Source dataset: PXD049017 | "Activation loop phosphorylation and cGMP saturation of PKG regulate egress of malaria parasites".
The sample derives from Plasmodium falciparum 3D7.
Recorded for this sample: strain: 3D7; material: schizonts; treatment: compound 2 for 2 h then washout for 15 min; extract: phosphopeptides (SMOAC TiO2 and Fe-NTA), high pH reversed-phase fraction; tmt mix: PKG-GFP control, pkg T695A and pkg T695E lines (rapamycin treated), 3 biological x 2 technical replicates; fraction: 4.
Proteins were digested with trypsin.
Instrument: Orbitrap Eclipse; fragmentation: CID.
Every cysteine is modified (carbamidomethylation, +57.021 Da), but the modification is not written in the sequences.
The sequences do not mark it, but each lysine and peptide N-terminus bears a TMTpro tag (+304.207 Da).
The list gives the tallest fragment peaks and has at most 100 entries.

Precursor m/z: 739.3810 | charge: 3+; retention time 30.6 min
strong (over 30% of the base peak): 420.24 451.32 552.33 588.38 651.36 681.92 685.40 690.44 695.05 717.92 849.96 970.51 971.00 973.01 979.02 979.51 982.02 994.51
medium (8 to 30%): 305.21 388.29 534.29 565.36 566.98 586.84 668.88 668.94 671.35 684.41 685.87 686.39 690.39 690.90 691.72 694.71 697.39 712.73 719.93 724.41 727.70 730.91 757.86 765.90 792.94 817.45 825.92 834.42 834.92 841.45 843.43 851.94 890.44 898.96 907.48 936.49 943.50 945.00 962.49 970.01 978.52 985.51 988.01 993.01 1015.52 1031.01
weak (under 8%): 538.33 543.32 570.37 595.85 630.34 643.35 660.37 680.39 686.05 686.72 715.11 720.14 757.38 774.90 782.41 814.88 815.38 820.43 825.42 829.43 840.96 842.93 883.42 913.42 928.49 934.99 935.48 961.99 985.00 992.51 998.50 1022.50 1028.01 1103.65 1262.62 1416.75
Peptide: DNHKS(+79.97)EDNHK
ID confidence: 99%
Modified residues: phosphorylation on S5
Chemical formula: C72[13C]21H150N21[15N]6O32P
Mass error: +0.3 ppm
Cleavages seen: 8 of 9
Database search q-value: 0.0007
Interpreted peaks: 451.32 is y1 +K, 588.38 is y2 +H, 817.45 is y4 +DN, 898.96 is y9(2+), 420.24 is b1 +D, 534.29 is b2 +N, 671.35 is b3 +H, 1103.65 is b4 +K, 552.33 is b4(2+), 757.86 is b7(2+) +S(+79.97)ED, 814.88 is b8(2+) +N, 883.42 is b9(2+) +H, 570.37 is y2-18, 684.41 is y3-18, 685.40 is y3-17, 928.49 is y5-18, 1015.52 is y6-98, 724.41 is y7-98(2+), 792.94 is y8-98(2+), 849.96 is y9-98(2+), 890.44 is y9-17(2+), 543.32 is b4-18(2+), 586.84 is b5-98(2+), 651.36 is b6-98(2+), 1416.75 is b7-98, 765.90 is b8-98(2+), 834.42 is b9-98(2+), 643.35 is a3, 305.21 is cleaved tag, 815.38 is b8(2+)+i, 834.92 is b9-98(2+)+i